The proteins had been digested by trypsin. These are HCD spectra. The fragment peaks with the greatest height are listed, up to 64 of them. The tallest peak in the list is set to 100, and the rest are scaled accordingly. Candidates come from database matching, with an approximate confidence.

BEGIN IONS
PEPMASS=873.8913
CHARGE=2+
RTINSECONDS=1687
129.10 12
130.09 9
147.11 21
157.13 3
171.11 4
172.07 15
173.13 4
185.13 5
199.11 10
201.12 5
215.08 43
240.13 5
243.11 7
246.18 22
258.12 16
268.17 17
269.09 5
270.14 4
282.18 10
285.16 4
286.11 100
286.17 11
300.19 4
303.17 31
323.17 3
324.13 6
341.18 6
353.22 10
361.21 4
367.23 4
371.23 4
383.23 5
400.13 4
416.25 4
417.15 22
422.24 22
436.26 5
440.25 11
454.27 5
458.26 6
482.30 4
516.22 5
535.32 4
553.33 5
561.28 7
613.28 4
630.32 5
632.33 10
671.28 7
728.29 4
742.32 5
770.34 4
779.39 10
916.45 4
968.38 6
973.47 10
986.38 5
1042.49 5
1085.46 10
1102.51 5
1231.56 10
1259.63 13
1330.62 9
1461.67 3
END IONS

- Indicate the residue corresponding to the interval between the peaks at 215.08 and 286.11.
  The gap comes to 71.03. The residue that fits is alanine (A), residue mass 71.04.

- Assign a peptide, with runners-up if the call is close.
  (+43.01)-GNAMVEEGHFAAEDVK, 99%

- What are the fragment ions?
  b(3) at 286.11, b(2) at 215.08, b(4) at 417.15, y(2) at 246.18, y(1) at 147.11, a(3) at 258.12, y(1)-18 at 129.10, y(7) at 779.39, y(11) at 1231.56, y(6) at 632.33, y(9) at 973.47, y(12) at 1330.62, y(1)-17 at 130.09, y(5) at 561.28, EGH internal at 324.13, b(9) at 968.38, b(5) at 516.22, y(10) at 1102.51, b(3)-17 at 269.09, y(8) at 916.45, y(3) at 361.21, b(4)-17 at 400.13, y(13) at 1461.67

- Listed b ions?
  b2, b3, b4, b5 and b9.